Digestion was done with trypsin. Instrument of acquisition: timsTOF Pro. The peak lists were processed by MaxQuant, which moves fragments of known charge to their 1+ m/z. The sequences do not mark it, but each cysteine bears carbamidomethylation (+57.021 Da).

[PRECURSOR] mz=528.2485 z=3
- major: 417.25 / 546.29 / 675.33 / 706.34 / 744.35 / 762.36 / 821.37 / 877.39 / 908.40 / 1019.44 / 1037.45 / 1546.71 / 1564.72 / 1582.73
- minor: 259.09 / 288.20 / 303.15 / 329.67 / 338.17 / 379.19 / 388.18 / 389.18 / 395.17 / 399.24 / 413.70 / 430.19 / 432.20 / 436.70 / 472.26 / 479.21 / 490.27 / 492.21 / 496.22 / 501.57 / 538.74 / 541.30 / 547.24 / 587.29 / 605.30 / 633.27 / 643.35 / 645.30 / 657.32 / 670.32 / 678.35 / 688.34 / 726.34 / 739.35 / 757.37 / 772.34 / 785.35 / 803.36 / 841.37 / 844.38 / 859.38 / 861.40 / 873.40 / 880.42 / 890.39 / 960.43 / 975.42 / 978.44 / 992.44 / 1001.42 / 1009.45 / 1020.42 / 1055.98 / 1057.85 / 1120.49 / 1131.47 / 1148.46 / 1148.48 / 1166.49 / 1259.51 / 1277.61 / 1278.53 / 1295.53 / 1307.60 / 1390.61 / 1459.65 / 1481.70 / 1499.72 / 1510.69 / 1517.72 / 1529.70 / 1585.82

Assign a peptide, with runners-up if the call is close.
* KM(+15.99)K(+86.04)DTDSEEEIR | 85%

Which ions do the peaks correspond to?
259.09: internal EE; 288.20: y2; 303.15: b4^2; 338.17: y5^2; 399.24: y3-H2O; 417.25: y3; 430.19: y7-H2O^2; 472.26: b3-H2O; 490.27: b3; 541.30: b4-CH4SO; 546.29: y4; 547.24: y9^2; 587.29: b4-H2O; 605.30: b4; 645.30: y10-H2O^2; 657.32: y5-H2O; 675.33: y5; 678.35: a5; 688.34: b5-H2O; 706.34: b5; 744.35: y6-H2O; 762.36: y6; 803.36: b6-H2O; 821.37: b6; 859.38: y7-H2O; 877.39: y7; 890.39: b7-H2O; 908.40: b7; 960.43: y8-H2O; 978.44: y8; 1009.45: a8; 1019.44: b8-H2O; 1020.42: b8-NH3; 1037.45: b8; 1148.48: b9-H2O; 1166.49: b9; 1295.53: b10; 1307.60: y10; 1390.61: b11-H2O; 1582.73: p

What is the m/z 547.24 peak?
Peak at m/z 547.24, assigned y9^2: the last 9 residues (DTDSEEEIR), charge 2+.

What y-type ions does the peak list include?
y2, y3, y4, y5, y6, y7, y8, y9 and y10.

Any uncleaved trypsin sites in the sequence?
missed=1; after K1.